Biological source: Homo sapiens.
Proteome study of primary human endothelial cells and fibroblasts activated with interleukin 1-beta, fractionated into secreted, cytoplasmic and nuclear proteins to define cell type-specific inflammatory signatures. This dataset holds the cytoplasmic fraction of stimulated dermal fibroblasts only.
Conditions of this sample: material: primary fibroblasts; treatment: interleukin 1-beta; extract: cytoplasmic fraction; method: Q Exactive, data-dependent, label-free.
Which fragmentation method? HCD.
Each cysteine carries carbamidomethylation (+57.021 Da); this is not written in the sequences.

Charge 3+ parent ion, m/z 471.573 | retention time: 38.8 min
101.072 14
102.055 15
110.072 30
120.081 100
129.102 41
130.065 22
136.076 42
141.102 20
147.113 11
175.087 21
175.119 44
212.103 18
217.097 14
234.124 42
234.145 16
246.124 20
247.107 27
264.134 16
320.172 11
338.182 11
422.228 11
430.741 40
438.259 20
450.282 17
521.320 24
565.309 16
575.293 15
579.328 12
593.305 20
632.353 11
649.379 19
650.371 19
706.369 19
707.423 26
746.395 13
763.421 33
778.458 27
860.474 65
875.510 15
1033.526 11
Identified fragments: 175.119 y1, 450.282 y3, 521.320 y4, 649.379 y5, 763.421 y6, 860.474 y7, 430.741 y7^2+, 632.353 y5-NH3, 746.395 y6-NH3, 422.228 y7-NH3^2+, 234.124 a2, 212.103 internal PN, 101.072 immonium Q, 120.081 immonium F, 136.076 immonium Y
Possible sequences:
* NFQYPNQAFKR (0.99)
Modified residues: none; Elemental formula: C65H93N19O17; Matched intensity: 51%; Source protein: Cytosolic phospholipase A2 (PLA2G4A, P47712); Position in protein: 682-692; Organism: Homo sapiens